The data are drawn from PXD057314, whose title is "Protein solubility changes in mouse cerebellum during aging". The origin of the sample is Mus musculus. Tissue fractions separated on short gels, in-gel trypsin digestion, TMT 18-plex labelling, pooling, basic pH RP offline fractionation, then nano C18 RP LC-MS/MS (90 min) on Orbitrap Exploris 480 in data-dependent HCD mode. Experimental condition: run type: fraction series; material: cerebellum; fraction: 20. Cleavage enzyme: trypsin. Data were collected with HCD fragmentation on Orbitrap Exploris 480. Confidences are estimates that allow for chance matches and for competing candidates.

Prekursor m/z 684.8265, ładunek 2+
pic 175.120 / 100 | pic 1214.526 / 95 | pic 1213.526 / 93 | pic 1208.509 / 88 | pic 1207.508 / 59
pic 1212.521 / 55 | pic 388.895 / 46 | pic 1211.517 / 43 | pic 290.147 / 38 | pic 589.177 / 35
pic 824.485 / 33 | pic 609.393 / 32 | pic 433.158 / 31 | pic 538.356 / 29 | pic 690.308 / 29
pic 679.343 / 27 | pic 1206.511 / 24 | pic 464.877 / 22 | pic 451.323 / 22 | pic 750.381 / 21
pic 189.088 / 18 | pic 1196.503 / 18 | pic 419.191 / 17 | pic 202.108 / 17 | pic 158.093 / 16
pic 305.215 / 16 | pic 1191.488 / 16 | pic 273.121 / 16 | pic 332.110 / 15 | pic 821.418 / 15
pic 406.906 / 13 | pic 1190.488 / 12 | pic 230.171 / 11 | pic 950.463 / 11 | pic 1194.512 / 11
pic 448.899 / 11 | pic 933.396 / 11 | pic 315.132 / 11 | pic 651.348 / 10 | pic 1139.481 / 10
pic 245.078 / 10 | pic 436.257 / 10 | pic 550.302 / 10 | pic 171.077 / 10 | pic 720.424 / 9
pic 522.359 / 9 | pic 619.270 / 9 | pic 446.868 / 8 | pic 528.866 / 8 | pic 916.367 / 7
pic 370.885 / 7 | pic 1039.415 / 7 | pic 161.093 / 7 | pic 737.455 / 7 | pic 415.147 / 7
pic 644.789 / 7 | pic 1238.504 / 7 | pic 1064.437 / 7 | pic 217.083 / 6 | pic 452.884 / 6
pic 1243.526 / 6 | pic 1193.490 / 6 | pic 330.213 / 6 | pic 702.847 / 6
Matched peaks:
  175.120 y1+
  290.147 y2+
  419.191 y3+
  619.270 y5+
  690.308 y6+
  933.396 y8+
  436.257 b1+
  550.302 b2+
  679.343 b3+
  750.381 b4+
  821.418 b5+
  950.463 b6+
  158.093 y1-NH3+
  273.121 y2-NH3+
  916.367 y8-NH3+
  651.348 a3+
  315.132 int NEA
  305.215 intact tag
Assignment: (+304.21)-MNEAAEEDR (0.99)
Calculated monoisotopic mass: 1367.6312 Da | Share of listed intensity explained: 27% | Backbone bonds with an ion: 8 of 8 | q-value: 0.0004 | Source protein: Protein IWS1 homolog (Iws1, Q8C1D8) | Residues the ladder does not order: none